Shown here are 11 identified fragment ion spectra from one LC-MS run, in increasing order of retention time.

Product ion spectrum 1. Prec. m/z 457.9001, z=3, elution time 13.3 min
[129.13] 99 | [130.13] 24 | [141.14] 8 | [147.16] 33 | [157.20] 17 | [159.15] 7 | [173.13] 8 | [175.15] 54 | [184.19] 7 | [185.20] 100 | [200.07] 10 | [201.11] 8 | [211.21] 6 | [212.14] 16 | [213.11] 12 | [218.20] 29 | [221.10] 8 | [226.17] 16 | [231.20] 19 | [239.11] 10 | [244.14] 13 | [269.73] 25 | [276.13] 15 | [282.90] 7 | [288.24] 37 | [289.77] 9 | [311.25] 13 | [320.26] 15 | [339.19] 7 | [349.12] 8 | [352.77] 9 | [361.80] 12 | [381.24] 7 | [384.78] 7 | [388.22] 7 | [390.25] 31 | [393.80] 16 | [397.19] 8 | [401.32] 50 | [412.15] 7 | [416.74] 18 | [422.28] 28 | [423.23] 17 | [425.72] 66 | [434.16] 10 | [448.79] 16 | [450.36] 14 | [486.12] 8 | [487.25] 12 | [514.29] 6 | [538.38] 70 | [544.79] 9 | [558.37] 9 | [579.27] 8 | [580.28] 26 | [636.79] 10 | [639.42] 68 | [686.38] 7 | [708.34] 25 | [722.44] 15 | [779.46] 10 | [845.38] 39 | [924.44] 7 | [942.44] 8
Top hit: VIADKHEETMAK
ID confidence: firm
Alternatives: nothing close
Precursor mass error: -5.8 ppm
Intensity explained: 38%
Precursor neutral mass: 1370.678 Da
Fragment ions:
129.13	y1-H2O
147.16	y1
175.15	y3 2+
185.20	a2
200.07	y2-H2O or b4 2+
218.20	y2
349.12	y3
381.24	b4-H2O
388.22	b7-H2O 2+
397.19	b7 2+
450.36	y4
487.25	y8 2+
544.79	y9 2+
579.27	y5
580.28	y10 2+
636.79	y11 2+
708.34	y6
845.38	y7

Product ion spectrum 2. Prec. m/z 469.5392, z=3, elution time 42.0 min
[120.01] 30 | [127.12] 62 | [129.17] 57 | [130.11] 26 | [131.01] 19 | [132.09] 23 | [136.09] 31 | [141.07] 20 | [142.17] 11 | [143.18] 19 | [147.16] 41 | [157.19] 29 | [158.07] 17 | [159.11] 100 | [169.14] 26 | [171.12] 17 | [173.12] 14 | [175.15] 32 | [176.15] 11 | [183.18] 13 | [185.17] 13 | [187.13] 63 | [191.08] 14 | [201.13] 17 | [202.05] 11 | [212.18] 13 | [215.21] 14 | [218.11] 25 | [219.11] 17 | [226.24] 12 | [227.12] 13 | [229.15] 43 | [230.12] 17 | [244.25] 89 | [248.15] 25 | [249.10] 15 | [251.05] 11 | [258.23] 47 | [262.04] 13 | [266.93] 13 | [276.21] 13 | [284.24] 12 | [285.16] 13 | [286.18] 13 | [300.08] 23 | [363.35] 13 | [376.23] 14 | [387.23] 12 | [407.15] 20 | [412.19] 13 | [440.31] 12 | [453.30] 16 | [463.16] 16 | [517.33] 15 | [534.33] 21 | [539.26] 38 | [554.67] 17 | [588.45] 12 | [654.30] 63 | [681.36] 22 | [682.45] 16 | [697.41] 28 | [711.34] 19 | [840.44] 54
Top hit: DALC[Carbamidomethyl]EHFNGTSR
ID confidence: firm
Alternatives: nothing close
Precursor mass error: -6.2 ppm
Intensity explained: 18%
Precursor neutral mass: 1405.596 Da
Fragment ions:
120.01	immonium F
159.11	a2
175.15	y1
187.13	b2
262.04	y2
534.33	y5
681.36	y6

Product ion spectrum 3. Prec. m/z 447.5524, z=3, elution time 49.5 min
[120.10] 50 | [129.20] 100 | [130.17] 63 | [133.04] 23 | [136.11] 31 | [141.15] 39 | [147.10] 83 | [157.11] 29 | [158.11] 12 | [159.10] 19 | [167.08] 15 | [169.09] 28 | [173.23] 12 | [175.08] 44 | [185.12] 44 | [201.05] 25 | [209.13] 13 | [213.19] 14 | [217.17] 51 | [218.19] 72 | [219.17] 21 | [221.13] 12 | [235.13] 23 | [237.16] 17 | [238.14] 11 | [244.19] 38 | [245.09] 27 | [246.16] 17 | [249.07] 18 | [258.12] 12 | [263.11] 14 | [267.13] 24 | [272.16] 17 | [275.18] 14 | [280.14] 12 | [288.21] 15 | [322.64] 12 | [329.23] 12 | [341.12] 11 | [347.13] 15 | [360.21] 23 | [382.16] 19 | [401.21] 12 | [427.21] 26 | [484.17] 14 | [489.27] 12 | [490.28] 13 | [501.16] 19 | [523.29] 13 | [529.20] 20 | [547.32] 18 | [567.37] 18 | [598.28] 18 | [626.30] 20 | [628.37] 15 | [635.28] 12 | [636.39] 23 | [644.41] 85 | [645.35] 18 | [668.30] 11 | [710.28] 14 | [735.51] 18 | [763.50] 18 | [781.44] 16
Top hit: APFDEHPSLEAK
ID confidence: firm
Alternatives: nothing close
Precursor mass error: -4.1 ppm
Intensity explained: 36%
Precursor neutral mass: 1339.635 Da
Fragment ions:
120.10	immonium F
129.20	y1-H2O
141.15	a2
147.10	y1
169.09	b2
218.19	y2
288.21	a3
322.64	y6 2+
329.23	y3-H2O
347.13	y3
547.32	y5
635.28	y11 2+
644.41	y6
645.35	y6 isotope
781.44	y7

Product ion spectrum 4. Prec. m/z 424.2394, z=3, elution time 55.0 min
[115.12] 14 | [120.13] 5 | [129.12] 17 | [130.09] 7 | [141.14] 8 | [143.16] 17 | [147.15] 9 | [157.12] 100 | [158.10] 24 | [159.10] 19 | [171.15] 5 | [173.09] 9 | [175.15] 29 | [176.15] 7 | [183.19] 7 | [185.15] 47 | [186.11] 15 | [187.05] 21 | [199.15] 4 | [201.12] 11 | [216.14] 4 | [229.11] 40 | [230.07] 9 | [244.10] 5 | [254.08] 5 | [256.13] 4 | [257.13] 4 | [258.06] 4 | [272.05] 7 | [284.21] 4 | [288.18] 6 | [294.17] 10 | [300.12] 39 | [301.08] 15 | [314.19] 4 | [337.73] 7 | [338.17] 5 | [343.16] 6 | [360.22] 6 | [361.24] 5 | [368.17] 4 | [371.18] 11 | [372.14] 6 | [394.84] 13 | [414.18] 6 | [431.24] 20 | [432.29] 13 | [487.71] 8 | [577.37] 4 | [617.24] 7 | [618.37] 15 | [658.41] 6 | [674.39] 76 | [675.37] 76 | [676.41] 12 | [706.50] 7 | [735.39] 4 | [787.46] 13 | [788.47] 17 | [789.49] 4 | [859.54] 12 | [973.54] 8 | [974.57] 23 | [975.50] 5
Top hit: LAIDALGGEAGKR
ID confidence: firm
Alternatives: nothing close
Precursor mass error: -6.1 ppm
Intensity explained: 35%
Precursor neutral mass: 1269.696 Da
Fragment ions:
157.12	a2 or y1-H2O
175.15	y1
185.15	b2
216.14	y4 2+
337.73	y7 2+
360.22	y3
431.24	y4
487.71	y10 2+
617.24	y6
674.39	y7
787.46	y8
973.54	y10

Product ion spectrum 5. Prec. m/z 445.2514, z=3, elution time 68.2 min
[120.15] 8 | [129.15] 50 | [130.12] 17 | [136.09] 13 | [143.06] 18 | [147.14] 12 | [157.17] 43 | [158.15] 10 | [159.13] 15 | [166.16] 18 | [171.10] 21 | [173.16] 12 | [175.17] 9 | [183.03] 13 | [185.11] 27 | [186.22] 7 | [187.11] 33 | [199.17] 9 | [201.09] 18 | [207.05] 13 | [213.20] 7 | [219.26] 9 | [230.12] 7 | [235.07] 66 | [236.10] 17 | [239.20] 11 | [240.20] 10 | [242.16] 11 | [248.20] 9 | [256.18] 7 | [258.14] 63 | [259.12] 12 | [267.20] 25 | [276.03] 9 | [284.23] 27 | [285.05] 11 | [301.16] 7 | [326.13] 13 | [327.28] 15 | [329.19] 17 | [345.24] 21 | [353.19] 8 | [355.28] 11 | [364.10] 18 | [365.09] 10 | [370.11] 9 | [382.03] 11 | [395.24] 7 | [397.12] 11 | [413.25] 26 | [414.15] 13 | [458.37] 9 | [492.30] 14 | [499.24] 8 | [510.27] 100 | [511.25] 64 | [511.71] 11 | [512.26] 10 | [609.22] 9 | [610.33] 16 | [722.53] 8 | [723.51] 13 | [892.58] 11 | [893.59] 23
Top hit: AGEAIGLLVPHEK
ID confidence: firm
Alternatives: nothing close
Precursor mass error: -5.8 ppm
Intensity explained: 29%
Precursor neutral mass: 1332.732 Da
Fragment ions:
129.15	b2 or y1-H2O
147.14	y1
230.12	a3
258.14	b3
301.16	a4
329.19	b4
395.24	y3-H2O
413.25	y3
492.30	y4-H2O
499.24	b6
510.27	y4
609.22	y5
722.53	y6
892.58	y8

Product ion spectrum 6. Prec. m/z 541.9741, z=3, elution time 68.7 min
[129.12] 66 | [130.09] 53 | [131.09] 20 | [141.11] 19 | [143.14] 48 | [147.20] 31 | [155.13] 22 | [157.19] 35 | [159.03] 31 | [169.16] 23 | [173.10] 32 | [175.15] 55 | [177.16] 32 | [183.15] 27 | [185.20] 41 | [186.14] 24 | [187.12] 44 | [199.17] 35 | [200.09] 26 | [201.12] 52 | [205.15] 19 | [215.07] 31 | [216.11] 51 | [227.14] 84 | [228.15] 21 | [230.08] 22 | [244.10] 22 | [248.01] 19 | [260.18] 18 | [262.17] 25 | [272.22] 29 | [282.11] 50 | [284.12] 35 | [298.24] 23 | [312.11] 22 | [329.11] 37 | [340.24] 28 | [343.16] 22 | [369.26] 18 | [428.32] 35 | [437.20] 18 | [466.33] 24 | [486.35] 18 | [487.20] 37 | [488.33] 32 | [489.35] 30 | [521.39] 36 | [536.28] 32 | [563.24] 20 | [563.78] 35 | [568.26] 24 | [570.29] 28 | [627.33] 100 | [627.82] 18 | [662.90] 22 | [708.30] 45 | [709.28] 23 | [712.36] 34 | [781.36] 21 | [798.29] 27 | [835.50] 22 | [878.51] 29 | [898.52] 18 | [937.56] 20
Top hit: LSVAPDGSVSLAVRPR
ID confidence: firm
Alternatives: nothing close
Precursor mass error: -6.1 ppm
Intensity explained: 26%
Precursor neutral mass: 1622.900 Da
Fragment ions:
157.19	y1-H2O
173.10	a2
175.15	y1
183.15	b2-H2O
201.12	b2
272.22	y2
329.11	y9 3+
428.32	y3
521.39	y10 2+
536.28	precursor-H2O 3+
627.33	y12 2+
662.90	y13 2+
712.36	y14 2+

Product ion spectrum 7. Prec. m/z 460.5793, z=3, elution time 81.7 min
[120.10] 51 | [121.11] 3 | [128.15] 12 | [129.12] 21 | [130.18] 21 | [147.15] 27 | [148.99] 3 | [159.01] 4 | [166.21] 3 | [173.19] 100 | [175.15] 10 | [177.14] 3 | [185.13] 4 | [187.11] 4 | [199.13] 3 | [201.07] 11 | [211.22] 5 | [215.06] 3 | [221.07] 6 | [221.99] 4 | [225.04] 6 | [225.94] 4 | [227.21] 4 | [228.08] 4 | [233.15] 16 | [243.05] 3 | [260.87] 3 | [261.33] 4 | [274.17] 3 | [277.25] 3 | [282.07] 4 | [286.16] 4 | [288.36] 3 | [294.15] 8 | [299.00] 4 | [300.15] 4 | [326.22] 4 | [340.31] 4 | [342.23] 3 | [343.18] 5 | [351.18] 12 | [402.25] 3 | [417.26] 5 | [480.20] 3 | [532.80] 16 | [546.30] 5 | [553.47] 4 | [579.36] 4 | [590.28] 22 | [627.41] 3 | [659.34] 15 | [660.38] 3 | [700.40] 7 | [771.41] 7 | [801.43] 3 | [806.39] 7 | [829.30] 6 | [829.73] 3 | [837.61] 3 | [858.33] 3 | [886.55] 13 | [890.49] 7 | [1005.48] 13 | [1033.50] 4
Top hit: SIDARPIFEGFK
ID confidence: firm
Alternatives: nothing close
Precursor mass error: -6.1 ppm
Intensity explained: 53%
Precursor neutral mass: 1378.716 Da
Fragment ions:
120.10	immonium F
129.12	y1-H2O
130.18	y1-NH3
147.15	y1
173.19	a2
201.07	b2
294.15	y2
351.18	y3
480.20	y4
532.80	y9 2+
590.28	y10 2+
627.41	y5

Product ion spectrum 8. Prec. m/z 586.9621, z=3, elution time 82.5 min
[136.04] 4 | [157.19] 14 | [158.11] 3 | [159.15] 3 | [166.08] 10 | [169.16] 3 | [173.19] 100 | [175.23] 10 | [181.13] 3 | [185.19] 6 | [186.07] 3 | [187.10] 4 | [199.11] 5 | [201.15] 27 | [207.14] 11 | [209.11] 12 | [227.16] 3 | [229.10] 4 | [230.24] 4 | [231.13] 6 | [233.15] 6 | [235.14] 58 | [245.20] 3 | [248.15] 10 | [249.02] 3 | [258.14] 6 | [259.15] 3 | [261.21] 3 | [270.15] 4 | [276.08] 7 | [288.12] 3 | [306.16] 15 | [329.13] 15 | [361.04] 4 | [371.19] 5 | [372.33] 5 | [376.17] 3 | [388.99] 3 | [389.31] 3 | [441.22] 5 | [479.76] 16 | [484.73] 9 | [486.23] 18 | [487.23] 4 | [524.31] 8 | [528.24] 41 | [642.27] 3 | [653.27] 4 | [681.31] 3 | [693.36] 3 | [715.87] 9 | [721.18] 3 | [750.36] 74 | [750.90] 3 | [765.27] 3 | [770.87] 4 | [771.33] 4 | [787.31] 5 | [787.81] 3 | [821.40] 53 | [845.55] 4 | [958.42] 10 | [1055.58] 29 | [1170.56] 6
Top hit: SLQFLDPHAPEYVSR
ID confidence: firm
Alternatives: nothing close
Precursor mass error: -5.2 ppm
Intensity explained: 60%
Precursor neutral mass: 1757.864 Da
Fragment ions:
136.04	immonium Y
157.19	y1-H2O
173.19	a2
175.23	y1
181.13	y3 2+
201.15	b2
245.20	y2-NH3
329.13	b3
479.76	y8 2+
524.31	y4
528.24	y9 2+
642.27	y11 2+
653.27	y5
715.87	y12 2+
750.36	y6
821.40	y7
958.42	y8
1055.58	y9
1170.56	y10

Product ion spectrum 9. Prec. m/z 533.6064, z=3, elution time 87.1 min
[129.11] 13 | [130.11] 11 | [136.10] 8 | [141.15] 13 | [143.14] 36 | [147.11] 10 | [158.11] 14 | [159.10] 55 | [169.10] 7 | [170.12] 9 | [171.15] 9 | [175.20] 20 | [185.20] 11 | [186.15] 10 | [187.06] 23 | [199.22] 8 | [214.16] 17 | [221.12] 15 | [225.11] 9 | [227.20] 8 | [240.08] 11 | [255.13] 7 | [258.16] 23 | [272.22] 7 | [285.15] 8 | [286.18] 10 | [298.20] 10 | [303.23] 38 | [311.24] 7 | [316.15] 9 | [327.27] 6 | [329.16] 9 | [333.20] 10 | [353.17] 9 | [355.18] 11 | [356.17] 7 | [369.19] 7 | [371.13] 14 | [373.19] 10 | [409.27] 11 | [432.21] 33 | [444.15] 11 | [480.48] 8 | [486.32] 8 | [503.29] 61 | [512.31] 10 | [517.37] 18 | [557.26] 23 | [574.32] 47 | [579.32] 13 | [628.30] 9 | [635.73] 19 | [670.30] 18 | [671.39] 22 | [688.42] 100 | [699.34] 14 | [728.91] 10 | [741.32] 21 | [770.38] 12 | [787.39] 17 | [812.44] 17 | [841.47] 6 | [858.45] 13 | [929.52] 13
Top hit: ADEQLLAAVNAAEQR
ID confidence: firm
Alternatives: nothing close
Precursor mass error: -5.4 ppm
Intensity explained: 56%
Precursor neutral mass: 1597.797 Da
Fragment ions:
158.11	y1-NH3
159.10	a2
169.10	b2-H2O
175.20	y1
187.06	b2
285.15	y2-H2O
286.18	y2-NH3
303.23	y2
316.15	b3
371.13	b7 2+
432.21	y3
444.15	b4
503.29	y4
557.26	b5
574.32	y5
670.30	b6
688.42	y6
741.32	b7
770.38	y7-NH3
787.39	y7
812.44	b8
841.47	y8-NH3
858.45	y8
929.52	y9

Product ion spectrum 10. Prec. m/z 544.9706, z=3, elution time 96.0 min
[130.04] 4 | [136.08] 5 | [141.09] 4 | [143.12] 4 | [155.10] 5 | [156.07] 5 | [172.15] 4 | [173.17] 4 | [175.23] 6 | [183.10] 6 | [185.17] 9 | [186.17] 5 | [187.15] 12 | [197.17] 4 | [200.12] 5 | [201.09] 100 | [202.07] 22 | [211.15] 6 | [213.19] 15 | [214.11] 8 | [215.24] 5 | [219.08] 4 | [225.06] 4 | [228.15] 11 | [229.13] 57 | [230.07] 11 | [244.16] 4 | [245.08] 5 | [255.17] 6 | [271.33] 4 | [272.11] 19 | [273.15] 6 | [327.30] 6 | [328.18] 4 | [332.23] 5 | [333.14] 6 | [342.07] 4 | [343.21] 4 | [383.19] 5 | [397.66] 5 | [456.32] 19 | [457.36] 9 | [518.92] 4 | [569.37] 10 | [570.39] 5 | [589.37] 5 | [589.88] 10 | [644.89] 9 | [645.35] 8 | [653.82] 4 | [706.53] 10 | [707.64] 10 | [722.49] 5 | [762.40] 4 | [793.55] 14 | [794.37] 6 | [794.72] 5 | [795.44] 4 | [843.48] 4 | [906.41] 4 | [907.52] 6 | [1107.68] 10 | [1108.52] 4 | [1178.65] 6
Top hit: DLVQAAELSHIALPR
ID confidence: firm
Alternatives: nothing close
Precursor mass error: -5.8 ppm
Intensity explained: 42%
Precursor neutral mass: 1631.890 Da
Fragment ions:
175.23	y1
201.09	a2
211.15	b2-H2O
229.13	b2
272.11	y2
456.32	y4 or b4
569.37	y5
706.53	y6
793.55	y7
794.37	y7 isotope

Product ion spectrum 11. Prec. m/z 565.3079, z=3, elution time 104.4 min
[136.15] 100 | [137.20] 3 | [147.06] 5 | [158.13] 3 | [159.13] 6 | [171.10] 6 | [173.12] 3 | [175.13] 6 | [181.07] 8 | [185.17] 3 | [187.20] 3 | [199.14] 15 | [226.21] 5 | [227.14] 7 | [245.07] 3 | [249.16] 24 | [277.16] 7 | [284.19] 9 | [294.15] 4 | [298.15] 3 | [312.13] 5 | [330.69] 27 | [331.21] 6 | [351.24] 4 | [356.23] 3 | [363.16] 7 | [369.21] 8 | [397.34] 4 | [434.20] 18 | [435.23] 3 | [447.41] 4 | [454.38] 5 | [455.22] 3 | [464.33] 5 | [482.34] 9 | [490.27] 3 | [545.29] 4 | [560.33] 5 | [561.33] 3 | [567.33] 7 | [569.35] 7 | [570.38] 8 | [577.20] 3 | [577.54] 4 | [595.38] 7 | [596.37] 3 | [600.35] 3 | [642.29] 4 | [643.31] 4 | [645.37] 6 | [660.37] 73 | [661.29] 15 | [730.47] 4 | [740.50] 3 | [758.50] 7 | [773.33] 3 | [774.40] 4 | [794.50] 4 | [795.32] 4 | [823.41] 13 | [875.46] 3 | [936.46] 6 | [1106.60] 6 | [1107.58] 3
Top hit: LYPTIGLLYPEATSR
ID confidence: firm
Alternatives: nothing close
Precursor mass error: -4.0 ppm
Intensity explained: 62%
Precursor neutral mass: 1692.902 Da
Fragment ions:
136.15	immonium Y
158.13	y1-NH3
175.13	y1
249.16	a2
277.16	b2
330.69	y6 2+
356.23	b3-H2O
363.16	y3
434.20	y4
435.23	y4 isotope
570.38	b5-H2O
642.29	y6-H2O
643.31	y6-NH3
645.37	b6
660.37	y6
661.29	y6 isotope
758.50	b7
823.41	y7
936.46	y8
1106.60	y10
1107.58	y10 isotope

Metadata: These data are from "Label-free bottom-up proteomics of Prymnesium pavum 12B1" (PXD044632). Sample source (organism): Prymnesium parvum. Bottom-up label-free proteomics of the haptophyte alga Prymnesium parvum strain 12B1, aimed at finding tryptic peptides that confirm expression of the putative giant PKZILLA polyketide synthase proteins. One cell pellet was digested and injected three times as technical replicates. Sample conditions: strain: 12B1; material: lyophilized cell pellet; extract: tryptic peptides (urea/SDS lysate). The peptides result from digestion with trypsin. For these measurements the instrument was Orbitrap Fusion and fragmentation was done by HCD. Fragments were measured at unit resolution, so match them within 0.5 m/z.